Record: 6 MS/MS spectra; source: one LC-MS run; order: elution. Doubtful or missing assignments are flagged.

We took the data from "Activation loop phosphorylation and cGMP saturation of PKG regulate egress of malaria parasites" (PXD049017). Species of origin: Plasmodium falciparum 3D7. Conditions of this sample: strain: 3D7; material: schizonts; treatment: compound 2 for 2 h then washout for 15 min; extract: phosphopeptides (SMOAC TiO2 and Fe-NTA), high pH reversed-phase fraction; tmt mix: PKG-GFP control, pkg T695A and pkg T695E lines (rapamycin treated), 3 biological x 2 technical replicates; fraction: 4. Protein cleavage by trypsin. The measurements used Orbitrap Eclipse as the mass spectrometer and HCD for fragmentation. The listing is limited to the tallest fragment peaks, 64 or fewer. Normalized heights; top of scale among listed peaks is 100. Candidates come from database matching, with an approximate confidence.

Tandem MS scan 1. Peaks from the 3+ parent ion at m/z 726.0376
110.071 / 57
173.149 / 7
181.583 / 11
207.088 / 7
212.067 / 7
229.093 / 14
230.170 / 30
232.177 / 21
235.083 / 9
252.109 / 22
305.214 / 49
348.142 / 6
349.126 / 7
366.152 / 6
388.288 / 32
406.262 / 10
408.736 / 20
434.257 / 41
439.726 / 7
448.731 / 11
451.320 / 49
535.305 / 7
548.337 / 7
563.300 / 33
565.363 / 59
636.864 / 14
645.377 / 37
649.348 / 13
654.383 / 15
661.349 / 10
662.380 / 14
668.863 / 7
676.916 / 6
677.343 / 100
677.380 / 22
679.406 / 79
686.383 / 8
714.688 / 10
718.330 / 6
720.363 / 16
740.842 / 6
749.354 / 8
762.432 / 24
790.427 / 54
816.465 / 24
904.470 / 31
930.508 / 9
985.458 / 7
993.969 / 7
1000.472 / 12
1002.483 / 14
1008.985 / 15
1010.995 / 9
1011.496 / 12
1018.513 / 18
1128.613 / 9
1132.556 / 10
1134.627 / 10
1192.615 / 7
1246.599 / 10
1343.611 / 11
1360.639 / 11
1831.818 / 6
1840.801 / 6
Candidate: (+304.21)-EENINNNNNHNNK(+304.21)
Estimated confidence: very strong
Molecular formula: C76[13C]14H144N26[15N]4O32
Measured neutral mass: 2175.091 Da
Order not shown by the fragments: none
Ion assignments: imm H (110.071); NN internal (229.093); NH internal (252.109); whole tag (305.214); NNH internal (366.152); a1 (406.262); y4^2+ (408.736); b1 (434.257); y1 (451.320); a2 (535.305); y2-NH3 (548.337); b2 (563.300); y2 (565.363); a3 (649.348); y3-NH3 (662.380); b3 (677.343); y3 (679.406); p-NH3^3+ (720.363); b10-NH3^2+ (740.842); b10^2+ (749.354); a4 (762.432); b4 (790.427); y4 (816.465); b5 (904.470); y5 (930.508); b6 (1018.513); b7 (1132.556); b8 (1246.599); b9-NH3 (1343.611); b9 (1360.639)

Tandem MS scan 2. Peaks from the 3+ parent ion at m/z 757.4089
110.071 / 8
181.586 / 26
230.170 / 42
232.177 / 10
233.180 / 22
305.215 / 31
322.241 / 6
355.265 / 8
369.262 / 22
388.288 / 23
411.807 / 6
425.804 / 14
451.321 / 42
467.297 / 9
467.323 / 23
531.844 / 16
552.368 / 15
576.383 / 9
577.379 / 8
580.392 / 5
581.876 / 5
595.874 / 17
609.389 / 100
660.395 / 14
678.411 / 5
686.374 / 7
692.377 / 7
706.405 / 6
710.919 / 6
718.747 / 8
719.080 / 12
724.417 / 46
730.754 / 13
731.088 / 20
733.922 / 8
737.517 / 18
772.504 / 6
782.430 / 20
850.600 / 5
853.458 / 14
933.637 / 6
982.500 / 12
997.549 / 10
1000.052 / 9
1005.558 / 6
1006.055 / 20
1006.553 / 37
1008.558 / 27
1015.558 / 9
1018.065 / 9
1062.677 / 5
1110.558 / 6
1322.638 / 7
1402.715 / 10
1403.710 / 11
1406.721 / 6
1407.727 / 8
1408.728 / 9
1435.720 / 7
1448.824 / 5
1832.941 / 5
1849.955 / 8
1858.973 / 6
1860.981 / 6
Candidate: no peptide assigned
Measured neutral mass: 2269.205 Da

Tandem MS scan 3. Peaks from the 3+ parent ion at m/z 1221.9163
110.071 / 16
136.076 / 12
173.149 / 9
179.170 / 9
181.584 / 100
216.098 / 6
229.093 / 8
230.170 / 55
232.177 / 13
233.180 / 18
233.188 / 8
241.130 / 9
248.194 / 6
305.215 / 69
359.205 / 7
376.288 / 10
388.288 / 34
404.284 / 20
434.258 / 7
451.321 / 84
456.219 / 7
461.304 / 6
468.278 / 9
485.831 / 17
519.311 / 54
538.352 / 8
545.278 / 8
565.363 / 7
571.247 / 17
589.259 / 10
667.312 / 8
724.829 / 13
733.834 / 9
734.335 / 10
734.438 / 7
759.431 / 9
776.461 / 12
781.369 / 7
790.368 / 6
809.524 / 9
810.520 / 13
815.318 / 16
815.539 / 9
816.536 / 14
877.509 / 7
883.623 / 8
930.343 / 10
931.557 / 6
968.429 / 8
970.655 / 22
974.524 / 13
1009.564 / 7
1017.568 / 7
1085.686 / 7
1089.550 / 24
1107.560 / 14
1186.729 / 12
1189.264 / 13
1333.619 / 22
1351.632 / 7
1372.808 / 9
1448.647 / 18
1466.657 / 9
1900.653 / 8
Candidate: (+304.21)-VDTRES(+79.97)DEDDLMENEQWTDSK(+304.21)K(+304.21) via the M+1 peak
Estimated confidence: very strong
Molecular formula: C132[13C]21H244N33[15N]6O59PS
Measured neutral mass: 3662.727 Da (M+1 peak)
Order not shown by the fragments: T3-R4, E5-Q16
Ion assignments: whole tag (305.215); a1 (376.288); b1 (404.284); y1 (451.321); y3^2+ (485.831); b2 (519.311); b7-H3PO4^2+ (545.278); b9-H3PO4^2+ (667.312); b10-H3PO4^2+ (724.829); b4-NH3 (759.431); b4 (776.461); b11-H3PO4^2+ (781.369); y2 (883.623); b14-H3PO4^2+ (968.429); y3 (970.655); b6-H3PO4 (974.524); y4 (1085.686); b7-H3PO4 (1089.550); y5 (1186.729); b9-H3PO4 (1333.619); y6 (1372.808); b10-H3PO4 (1448.647)

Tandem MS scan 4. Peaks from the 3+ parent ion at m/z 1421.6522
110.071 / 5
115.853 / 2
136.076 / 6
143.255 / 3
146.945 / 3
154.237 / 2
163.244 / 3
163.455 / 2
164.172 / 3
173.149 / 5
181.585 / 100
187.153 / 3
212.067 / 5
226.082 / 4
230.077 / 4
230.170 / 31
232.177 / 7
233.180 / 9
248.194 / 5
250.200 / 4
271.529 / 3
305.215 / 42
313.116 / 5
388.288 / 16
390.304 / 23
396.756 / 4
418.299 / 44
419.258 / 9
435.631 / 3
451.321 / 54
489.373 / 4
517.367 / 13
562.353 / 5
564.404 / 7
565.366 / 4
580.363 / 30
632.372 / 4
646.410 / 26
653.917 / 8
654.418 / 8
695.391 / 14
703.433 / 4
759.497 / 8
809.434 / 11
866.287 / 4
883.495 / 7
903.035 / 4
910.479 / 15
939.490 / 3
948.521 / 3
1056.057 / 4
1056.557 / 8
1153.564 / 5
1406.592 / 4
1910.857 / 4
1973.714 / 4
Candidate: (+304.21)-IVEIK(+304.21)DETNDETDNETNDET(+79.97)DNETNDEK(+304.21) via the M+1 peak
Estimated confidence: weak
Alternatives: (+304.21)-IVEIK(+304.21)DETNDETDNET(+79.97)NDETDNETNDEK(+304.21) via the M+1 peak, very weak
Measured neutral mass: 4261.935 Da (M+1 peak)
Ion assignments under the best match: ND internal (230.077); whole tag (305.215); a1 (390.304); b1 (418.299); y1 (451.321); a2 (489.373); b2 (517.367); y2-H2O (562.353); y2 (580.363); b3 (646.410); b6^2+ (653.917); b6^2+ isotope (654.418); y3 (695.391); b4 (759.497); y4 (809.434); b10^2+ (883.495); y5 (910.479); b13^2+ (1056.057); b13^2+ isotope (1056.557); y7 (1153.564)

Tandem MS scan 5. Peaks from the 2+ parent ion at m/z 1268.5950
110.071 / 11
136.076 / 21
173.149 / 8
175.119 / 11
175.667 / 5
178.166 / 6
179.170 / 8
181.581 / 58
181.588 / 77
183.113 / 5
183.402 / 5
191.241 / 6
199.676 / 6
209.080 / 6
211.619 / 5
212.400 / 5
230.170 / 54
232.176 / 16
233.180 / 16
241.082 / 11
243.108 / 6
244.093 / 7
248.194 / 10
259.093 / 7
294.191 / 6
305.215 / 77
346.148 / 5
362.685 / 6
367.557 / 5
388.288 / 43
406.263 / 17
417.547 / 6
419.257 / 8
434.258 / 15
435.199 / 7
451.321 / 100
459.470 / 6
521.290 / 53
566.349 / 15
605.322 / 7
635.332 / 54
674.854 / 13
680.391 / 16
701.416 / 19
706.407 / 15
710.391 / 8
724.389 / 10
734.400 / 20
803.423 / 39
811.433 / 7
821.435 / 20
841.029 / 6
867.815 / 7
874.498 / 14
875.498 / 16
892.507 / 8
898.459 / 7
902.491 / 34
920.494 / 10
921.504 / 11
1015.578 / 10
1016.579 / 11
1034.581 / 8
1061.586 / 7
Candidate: (+304.21)-TDNVSVIY(+79.97)MDDSMNDK(+304.21) via the M+1 peak
Estimated confidence: weak
Alternatives: (+304.21)-TDNVS(+79.97)VIYMDDSMNDK(+304.21) via the M+1 peak, very weak
Measured neutral mass: 2535.175 Da (M+1 peak)
Ion assignments under the best match: imm Y (136.076); whole tag (305.215); b1 (406.263); y1 (451.321); b2 (521.290); y2 (566.349); b3 (635.332); y3 (680.391); a4 (706.407); b4 (734.400); b5-H2O (803.423); y4 (811.433); b5 (821.435); a6 (892.507); y5 (898.459); b6-H2O (902.491); b6 (920.494); b6 isotope (921.504); b7-H2O (1015.578); b7-H2O isotope (1016.579)

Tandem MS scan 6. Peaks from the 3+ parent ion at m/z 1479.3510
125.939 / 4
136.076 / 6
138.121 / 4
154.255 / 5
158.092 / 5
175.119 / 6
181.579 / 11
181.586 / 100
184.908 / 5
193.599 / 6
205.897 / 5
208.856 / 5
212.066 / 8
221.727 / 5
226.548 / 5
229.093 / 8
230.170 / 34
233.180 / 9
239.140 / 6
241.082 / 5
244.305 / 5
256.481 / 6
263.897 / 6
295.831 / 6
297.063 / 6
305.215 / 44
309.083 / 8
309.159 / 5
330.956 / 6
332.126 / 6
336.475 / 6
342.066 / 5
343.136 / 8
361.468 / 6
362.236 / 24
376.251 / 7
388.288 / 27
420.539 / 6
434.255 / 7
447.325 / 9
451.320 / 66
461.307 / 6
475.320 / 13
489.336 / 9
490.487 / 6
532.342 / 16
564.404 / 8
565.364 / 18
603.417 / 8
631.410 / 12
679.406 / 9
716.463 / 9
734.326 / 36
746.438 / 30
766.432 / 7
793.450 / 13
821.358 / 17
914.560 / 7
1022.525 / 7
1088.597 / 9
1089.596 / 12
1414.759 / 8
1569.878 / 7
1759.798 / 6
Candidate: (+304.21)-GLGVDINDDRM(+15.99)TT(+79.97)NEILNEINNNNNNDNDNNNK(+304.21) via the M+1 peak
Estimated confidence: weak
Alternatives: (+304.21)-GLGVDINDDRM(+15.99)T(+79.97)TNEILNEINNNNNNDNDNNNK(+304.21) via the M+1 peak, very weak
Measured neutral mass: 4435.031 Da (M+1 peak)
Ion assignments under the best match: whole tag (305.215); NNN internal (343.136); b1 (362.236); a2 (447.325); y1 (451.320); b2 (475.320); b3 (532.342); y2 (565.364); a4 (603.417); b4 (631.410); y3 (679.406); b5 (746.438); y4 (793.450); y6 (1022.525); b8 (1088.597); b8 isotope (1089.596)